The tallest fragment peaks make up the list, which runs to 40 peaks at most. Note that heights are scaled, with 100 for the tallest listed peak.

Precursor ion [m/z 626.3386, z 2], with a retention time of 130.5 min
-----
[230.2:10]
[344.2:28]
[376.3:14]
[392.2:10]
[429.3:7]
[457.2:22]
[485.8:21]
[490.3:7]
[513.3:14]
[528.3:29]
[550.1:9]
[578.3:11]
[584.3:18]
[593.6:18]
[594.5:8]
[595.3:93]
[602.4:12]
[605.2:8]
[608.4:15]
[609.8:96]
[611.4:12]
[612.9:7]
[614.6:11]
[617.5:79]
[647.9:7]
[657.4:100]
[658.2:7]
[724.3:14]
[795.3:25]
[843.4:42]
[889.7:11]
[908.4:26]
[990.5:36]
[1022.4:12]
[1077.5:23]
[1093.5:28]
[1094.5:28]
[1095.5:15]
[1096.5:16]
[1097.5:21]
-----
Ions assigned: y4 = 595.3 | y5 = 724.3 | y6 = 795.3 | y7 = 908.4 | b1 = 344.2 | b2 = 457.2 | b3 = 528.3 | b4 = 657.4 | b5 = 843.4 | b6 = 990.5 | b7 = 1077.5 | y3-NH3 = 392.2 | y4-NH3 = 578.3 | a2 = 429.3 | p-H2O^2 = 617.5 | b4 isotope = 658.2
Call: (tmt)-NLAEWFSR, secure
Mods: a TMT 6/10/11-plex tag on the N-terminus
Elemental formula: C55[13C]4H87N14[15N]O15
Calculated monoisotopic mass: 1250.6611 Da
Error: +1.3 ppm
Protein's organism: Homo sapiens
Observed mass: 1250.663 Da
Stretches of unproven order: none

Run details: Sample species: Homo sapiens. Digestion: trypsin. Instrument: Orbitrap Fusion Lumos; fragmentation: CID. Fragment m/z values are accurate only to about 0.5.